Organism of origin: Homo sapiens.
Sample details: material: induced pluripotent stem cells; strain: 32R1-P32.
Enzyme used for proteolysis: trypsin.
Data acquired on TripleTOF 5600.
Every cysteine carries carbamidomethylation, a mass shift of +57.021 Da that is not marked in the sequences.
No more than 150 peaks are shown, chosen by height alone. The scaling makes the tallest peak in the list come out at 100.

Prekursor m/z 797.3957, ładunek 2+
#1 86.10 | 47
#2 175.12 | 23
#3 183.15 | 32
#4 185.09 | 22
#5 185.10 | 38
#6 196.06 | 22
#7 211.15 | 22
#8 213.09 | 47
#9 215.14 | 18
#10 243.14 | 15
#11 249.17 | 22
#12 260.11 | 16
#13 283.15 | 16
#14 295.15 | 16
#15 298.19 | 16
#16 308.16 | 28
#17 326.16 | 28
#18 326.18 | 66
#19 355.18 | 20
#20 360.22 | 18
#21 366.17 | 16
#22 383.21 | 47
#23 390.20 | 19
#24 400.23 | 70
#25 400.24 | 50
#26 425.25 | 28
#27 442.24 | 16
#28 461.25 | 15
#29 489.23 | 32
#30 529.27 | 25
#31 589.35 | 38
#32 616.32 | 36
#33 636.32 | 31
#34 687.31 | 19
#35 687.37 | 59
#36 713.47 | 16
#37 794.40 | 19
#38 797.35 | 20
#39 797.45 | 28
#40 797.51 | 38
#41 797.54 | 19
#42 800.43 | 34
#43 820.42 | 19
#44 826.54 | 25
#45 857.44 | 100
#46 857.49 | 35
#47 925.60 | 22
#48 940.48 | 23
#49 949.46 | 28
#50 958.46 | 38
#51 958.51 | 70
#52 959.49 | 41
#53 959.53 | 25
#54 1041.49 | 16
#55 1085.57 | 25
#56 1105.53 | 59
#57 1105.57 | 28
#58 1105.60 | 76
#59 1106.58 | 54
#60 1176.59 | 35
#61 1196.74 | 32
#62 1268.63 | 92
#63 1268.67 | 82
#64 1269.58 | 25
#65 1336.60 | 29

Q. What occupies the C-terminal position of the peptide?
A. Arginine, symbol R.

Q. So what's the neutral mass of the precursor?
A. In daltons, 1592.777, from (m/z − 1.00728) × 2.

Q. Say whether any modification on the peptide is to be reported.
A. None to report.

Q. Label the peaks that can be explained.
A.
| m/z | ion |
|---|---|
| 175.12 | y1 |
| 400.23 | y4 |
| 529.27 | y5 |
| 800.43 | y8 |
| 857.44 | y9 |
| 958.51 | y10 |
| 1105.57 | y11 |
| 1268.63 | y12 |
| 213.09 | b2 |
| 489.23 | b4 |
| 940.48 | y10-H2O |
| 308.16 | b3-H2O |
| 86.10 | imm L/I |

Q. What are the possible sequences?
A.
  DPIYFTGLASEPGAR (confidence 0.99)

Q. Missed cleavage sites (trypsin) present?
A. Missed cleavages: none.

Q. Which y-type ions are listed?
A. y1, y4, y5, y8, y9, y10, y11 and y12.

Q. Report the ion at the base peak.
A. m/z 857.44 is y9: the last 9 residues (GLASEPGAR), charge 1+.

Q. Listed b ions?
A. b2 and b4.